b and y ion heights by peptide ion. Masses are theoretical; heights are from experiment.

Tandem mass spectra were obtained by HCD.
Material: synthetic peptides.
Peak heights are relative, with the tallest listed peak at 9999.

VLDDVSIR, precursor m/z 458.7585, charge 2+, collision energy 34
175.119;3112 (y1) / 213.160;1153 (b2) / 288.203;799 (y2) / 328.187;59 (b3)
375.235;1140 (y3) / 443.214;63 (b4) / 474.303;4282 (y4) / 589.330;3110 (y5)
704.357;9999 (y6) / 817.441;3498 (y7)

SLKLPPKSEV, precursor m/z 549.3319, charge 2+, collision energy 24
118.086;278 (y1) / 201.123;586 (b2) / 247.129;114 (y2) / 329.218;1232 (b3)
334.161;228 (y3) / 426.271;185 (b8²⁺) / 442.302;5014 (b4) / 449.274;2546 (y8²⁺)
490.792;1683 (b9²⁺) / 539.355;273 (b5) / 559.309;599 (y5) / 656.361;9999 (y6)
764.503;478 (b7) / 769.445;2780 (y7) / 851.535;253 (b8) / 897.540;812 (y8)
980.578;178 (b9)

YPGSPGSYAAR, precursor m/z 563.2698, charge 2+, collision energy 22
175.119;251 (y1) / 246.156;76 (y2) / 261.123;1448 (b2) / 317.193;97 (y3)
318.145;550 (b3) / 361.185;970 (y7²⁺) / 404.701;170 (y8²⁺) / 405.177;4323 (b4)
433.212;154 (y9²⁺) / 480.257;134 (y4) / 481.738;9999 (y10²⁺) / 502.230;104 (b5)
559.251;80 (b6) / 567.289;163 (y5) / 624.310;382 (y6) / 646.283;59 (b7)
721.363;6908 (y7) / 808.395;538 (y8) / 865.416;2666 (y9) / 951.421;137 (b10)
962.469;423 (y10)

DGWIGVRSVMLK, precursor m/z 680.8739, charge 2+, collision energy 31
147.113;5414 (y1) / 173.056;83 (b2) / 260.197;3813 (y2) / 359.135;6557 (b3)
391.237;1770 (y3) / 436.225;262 (b8²⁺) / 445.268;608 (y8²⁺) / 485.759;355 (b9²⁺)
490.306;114 (y4) / 501.810;1998 (y9²⁺) / 529.241;478 (b5) / 551.279;271 (b10²⁺)
577.338;487 (y5) / 594.850;1465 (y10²⁺) / 623.360;7607 (y11²⁺) / 733.439;1211 (y6)
784.410;524 (b7) / 832.507;905 (y7) / 889.529;9999 (y8) / 970.510;3554 (b9)
1002.613;4782 (y9) / 1101.551;7773 (b10) / 1214.635;4646 (b11)